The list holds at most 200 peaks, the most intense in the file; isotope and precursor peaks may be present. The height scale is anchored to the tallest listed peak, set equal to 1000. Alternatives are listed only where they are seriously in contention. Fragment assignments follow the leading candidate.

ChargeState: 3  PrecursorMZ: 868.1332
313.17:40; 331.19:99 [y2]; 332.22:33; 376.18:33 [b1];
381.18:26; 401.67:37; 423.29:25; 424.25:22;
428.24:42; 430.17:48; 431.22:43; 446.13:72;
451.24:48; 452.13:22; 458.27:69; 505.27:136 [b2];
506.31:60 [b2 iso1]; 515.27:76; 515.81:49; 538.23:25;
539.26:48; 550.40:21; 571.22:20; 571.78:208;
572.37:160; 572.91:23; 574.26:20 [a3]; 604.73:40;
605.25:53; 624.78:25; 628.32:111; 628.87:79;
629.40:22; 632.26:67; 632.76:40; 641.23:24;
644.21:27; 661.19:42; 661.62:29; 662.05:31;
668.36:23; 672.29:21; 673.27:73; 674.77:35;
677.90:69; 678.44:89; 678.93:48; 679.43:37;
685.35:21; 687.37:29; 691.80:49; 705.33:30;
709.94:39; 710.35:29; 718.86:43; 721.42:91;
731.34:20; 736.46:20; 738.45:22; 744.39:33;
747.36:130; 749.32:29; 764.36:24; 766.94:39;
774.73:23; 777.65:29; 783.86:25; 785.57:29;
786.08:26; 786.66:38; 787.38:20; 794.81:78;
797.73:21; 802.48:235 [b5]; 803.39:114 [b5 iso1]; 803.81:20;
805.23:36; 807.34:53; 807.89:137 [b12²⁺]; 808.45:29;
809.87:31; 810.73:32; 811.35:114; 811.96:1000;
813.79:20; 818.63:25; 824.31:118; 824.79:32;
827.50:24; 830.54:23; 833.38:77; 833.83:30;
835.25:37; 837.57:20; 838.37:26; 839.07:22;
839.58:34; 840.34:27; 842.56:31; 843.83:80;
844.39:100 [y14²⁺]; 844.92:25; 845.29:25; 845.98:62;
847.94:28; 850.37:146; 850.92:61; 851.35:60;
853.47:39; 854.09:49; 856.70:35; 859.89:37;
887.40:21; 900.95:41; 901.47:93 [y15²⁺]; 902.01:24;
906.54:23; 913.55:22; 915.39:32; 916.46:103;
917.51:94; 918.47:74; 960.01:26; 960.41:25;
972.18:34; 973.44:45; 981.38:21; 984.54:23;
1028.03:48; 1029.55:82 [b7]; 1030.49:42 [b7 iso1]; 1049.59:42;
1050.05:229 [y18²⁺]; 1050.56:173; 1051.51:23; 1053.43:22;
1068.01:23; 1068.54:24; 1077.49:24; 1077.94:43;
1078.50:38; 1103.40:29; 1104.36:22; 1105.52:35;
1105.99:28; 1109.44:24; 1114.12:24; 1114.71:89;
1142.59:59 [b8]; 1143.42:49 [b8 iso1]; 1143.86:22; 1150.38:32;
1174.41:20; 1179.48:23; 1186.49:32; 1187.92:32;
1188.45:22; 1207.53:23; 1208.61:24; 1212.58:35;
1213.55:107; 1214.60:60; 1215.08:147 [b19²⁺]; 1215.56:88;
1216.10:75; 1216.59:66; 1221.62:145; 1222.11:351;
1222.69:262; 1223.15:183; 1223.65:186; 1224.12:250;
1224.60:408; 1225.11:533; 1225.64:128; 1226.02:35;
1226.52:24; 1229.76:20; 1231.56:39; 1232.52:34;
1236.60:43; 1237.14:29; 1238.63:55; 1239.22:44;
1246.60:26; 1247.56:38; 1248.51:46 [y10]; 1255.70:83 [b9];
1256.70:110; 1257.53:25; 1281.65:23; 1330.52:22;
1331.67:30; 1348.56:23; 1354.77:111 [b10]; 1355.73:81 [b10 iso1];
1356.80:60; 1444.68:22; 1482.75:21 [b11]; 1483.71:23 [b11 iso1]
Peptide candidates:
- [TMTpro]-AEPAELNLLVQMVEVTDDRR: 0.90
Formula: C105[13C]7H189N29[15N]2O37S | Monoisotopic mass: 2601.3757 Da | Error: +0.8 ppm | Intensity explained: 16% | Bond coverage: 12 of 19 | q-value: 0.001 | Source protein: Putative Rif11-like protein (KY5_0391, A0A291Q103)

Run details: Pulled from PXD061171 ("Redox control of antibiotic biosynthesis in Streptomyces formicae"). The sample comes from Streptomyces formicae. Sample details: material: whole-cell biomass; medium: SFM agar; time: 5 days growth. The proteins were cleaved with trypsin. Spectra were recorded on Orbitrap Eclipse using CID fragmentation. Fragments were measured at unit resolution, so match them within 0.5 m/z.